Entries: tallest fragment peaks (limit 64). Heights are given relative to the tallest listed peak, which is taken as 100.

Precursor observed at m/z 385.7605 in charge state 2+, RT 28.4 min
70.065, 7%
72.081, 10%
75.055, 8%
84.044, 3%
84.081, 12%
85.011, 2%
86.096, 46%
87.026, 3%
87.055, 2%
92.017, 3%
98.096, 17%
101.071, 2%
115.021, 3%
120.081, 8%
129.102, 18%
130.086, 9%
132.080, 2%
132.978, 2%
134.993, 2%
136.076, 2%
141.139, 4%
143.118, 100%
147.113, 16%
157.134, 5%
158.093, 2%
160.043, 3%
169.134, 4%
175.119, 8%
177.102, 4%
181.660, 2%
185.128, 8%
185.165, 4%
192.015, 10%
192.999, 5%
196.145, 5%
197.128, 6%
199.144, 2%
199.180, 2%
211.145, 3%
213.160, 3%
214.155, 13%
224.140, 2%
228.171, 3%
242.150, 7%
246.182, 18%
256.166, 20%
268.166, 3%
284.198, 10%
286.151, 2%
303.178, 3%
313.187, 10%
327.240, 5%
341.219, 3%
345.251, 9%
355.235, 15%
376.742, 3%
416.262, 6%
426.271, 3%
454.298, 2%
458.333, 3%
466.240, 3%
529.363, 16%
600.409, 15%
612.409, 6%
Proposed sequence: [Carbamidomethyl]-IAAIVVK (high)
Modified residues: carbamidomethylation on the N-terminus | Formula: C36H67N9O9 | Monoisotopic mass: 769.5062 Da | Intensity explained: 68% | Backbone bonds with an ion: 6 of 6 | Protein match: Tight junction protein 2 (Tjp2, Q9Z0U1)
Assignments:
immonium V 72.081
immonium K-NH3 84.081
immonium L/I 86.096
y1-H2O 129.102
y1-NH3 130.086
a1 143.118
y1 147.113
internal AI-CO 157.134
internal AI 185.128
internal IV-CO 185.165
internal VV 199.144
internal IV 213.160
a2 214.155
b2-H2O 224.140
y2-H2O 228.171
b2 242.150
y2 246.182
internal AAI 256.166
internal AIV 284.198
b3 313.187
y3-H2O 327.240
y3 345.251
internal AAIV 355.235
b4 426.271
y4 458.333
y6 600.409

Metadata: Sample species: Mus musculus. Sample conditions: material: keratinocytes; genotype: Cre-inducible TurboID-MAP3K1 transgenic. Protease for the digest: trypsin. Spectra from Orbitrap Eclipse, fragmentation method HCD.